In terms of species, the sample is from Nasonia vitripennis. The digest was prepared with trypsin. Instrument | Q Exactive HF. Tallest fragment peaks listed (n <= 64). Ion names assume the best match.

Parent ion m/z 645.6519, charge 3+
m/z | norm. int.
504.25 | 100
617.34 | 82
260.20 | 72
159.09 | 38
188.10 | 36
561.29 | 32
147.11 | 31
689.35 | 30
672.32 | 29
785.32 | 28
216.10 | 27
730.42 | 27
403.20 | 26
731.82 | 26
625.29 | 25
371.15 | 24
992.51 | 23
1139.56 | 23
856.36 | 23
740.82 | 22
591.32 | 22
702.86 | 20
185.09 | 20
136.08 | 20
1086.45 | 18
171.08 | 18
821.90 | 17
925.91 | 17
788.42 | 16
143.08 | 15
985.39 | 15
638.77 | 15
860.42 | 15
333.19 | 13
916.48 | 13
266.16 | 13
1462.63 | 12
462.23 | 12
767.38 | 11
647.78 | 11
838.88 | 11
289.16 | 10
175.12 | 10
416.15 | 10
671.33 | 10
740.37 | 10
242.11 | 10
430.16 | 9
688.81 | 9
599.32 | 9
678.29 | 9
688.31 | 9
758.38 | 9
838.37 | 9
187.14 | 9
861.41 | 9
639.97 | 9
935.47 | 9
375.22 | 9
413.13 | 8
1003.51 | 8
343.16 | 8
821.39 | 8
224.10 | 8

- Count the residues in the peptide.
  16 residues.

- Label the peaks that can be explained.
  147.11 is y1; 159.09 is imm W; 188.10 is a2; 216.10 is b2; 260.20 is y2; 333.19 is KFG internal; 375.22 is y3; 430.16 is QGED internal; 561.29 is y5; 639.97 is precursor-NH3^3+; 671.33 is y6-H2O; 672.32 is y6-NH3; 689.35 is y6; 702.86 is y12^2+; 758.38 is y13-H2O^2+; 767.38 is y13^2+; 788.42 is y7; 838.37 is b14^2+; 838.88 is b14^2+ M+1; 860.42 is y14^2+; 935.47 is y8; 992.51 is y9; 1139.56 is y10

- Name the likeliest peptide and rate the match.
  NTWEHKFGFVQGEDLK
Confidence in the match: near certain
Alternatives: n/a

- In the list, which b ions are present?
  b2 and b14.

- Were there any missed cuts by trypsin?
  1 altogether: after K6.

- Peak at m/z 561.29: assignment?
  m/z 561.29 is identified as y5, representing the last 5 residues (GEDLK), charge 1+.